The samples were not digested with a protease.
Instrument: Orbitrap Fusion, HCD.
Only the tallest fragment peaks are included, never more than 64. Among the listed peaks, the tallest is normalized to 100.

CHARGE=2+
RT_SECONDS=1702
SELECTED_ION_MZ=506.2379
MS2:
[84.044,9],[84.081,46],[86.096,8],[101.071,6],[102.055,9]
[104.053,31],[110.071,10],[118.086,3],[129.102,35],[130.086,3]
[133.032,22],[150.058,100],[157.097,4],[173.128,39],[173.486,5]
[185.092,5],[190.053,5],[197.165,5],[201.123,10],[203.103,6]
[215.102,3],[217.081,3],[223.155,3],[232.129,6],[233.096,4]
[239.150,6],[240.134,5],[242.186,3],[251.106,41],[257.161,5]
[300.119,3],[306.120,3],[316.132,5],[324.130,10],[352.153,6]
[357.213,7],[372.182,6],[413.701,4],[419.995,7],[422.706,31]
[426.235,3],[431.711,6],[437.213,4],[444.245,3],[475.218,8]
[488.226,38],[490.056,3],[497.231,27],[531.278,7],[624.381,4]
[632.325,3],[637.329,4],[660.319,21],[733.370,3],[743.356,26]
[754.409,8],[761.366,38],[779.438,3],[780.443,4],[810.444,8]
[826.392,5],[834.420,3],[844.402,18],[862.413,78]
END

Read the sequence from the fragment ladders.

Precursor: m/z 506.2379; charge: 2+; neutral mass: 1010.461 Da.

Series: y; read from: C-terminus; start: water plus a proton (19.018):
y1 150.058: +131.040 = M
y2 251.106: +101.048 = T
y3 352.153: +101.047 = T
Gap between the last y ion and the whole peptide (MH+): 659.32 = a gap, not read here

Series: b; read from: N-terminus; start: a proton (1.007):
b2 242.186: +241.179 = perhaps K + L/I (order unknown)
b3 357.213: +115.027 = D
b4 444.245: +87.032 = S
b5 531.278: +87.033 = S
b6 660.319: +129.041 = E
b7 761.366: +101.047 = T
b8 862.413: +101.047 = T
(MH+ - H2O) less the final b ion: 131.04 = M

The steps fix [241.179]DSSETTM, where a mass stands for residues that they leave open.

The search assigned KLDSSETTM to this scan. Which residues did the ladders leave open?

- KL: calculated 241.179, observed 241.179
Total: 1010.459 Da calculated, 1010.461 Da from the precursor.

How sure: confident
Fragment ions: y1 = 150.058, y2 = 251.106, y3 = 352.153, b2 = 242.186, b3 = 357.213, b4 = 444.245, b5 = 531.278, b6 = 660.319, b7 = 761.366, b8 = 862.413, b8^2+ = 431.711, y2-H2O = 233.096, b4-H2O = 426.235, b7-H2O = 743.356, b7-H2O^2+ = 372.182, b8-H2O = 844.402, b8-H2O^2+ = 422.706, a6 = 632.325, a7 = 733.370, a8 = 834.420, precursor-H2O^2+ = 497.231, internal TT-H2O = 185.092, internal TT = 203.103, internal SE = 217.081, E-H2O immonium = 84.044, K-NH3 immonium = 84.081, L/I immonium = 86.096, E immonium = 102.055, M immonium = 104.053